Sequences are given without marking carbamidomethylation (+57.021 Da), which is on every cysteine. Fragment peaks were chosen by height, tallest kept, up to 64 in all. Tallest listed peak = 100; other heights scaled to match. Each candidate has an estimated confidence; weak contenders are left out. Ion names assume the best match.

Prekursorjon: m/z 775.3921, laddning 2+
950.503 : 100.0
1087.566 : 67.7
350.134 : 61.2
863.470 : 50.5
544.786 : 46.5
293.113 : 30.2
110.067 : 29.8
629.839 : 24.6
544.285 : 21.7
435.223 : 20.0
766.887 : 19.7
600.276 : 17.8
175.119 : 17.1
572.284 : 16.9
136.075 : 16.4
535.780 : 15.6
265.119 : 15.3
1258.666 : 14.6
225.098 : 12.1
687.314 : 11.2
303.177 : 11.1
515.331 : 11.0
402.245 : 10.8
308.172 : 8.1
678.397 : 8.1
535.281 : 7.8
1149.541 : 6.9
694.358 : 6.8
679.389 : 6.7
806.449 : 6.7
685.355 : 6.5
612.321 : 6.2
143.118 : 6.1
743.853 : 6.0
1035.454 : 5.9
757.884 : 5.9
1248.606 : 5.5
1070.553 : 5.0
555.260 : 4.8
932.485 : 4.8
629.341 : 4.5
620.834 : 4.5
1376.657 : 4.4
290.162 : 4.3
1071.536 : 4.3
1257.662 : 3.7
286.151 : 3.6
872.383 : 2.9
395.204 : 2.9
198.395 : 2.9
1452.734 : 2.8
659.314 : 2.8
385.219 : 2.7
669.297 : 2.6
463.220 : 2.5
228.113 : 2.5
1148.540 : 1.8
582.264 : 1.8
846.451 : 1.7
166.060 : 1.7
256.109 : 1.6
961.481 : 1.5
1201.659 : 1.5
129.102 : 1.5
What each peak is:
ion	m/z
Y immonium	136.075
y1	175.119
internal-HS	225.098
a2	265.119
y2-NH3	286.151
b2	293.113
y2	303.177
internal-GIH	308.172
b3	350.134
y3-NH3	385.219
internal-GIHS	395.204
y3	402.245
a4	435.223
b4	463.220
y4	515.331
y9-H2O++	535.281
y9-NH3++	535.780
y9++	544.285
a5	572.284
b5-H2O	582.264
b5	600.276
y11-NH3++	620.834
y11++	629.341
a6	659.314
b6-H2O	669.297
y5	678.397
y12-NH3++	685.355
b6	687.314
parent-NH3++	766.887
y6	806.449
y7-NH3	846.451
y7	863.470
b8	872.383
y8-H2O	932.485
y8	950.503
b9	1035.454
y9-NH3	1070.553
y9	1087.566
b10	1148.540
y11	1257.662
Possible identities:
1. YEGIHSGQYLVQR (0.99)
PTMs: none | Monoisotopic mass: 1548.7685 Da | Backbone bonds with an ion: 11 of 12 | From protein: Fe2OG dioxygenase domain-containing protein (SMACR_02180, A0A8S8ZYS7) | Organism: Sordaria macrospora

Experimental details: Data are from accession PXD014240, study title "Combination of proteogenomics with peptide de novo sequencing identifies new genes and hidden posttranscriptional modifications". Sample: Sordaria macrospora. Recorded for this sample: strain: R19027 (wild type); genotype: wild type; genome: PRJNA391581; material: mycelium; time: 7 days; medium: BMM liquid medium; method: trypsin digestion, pH 8. Proteolytic enzyme: trypsin.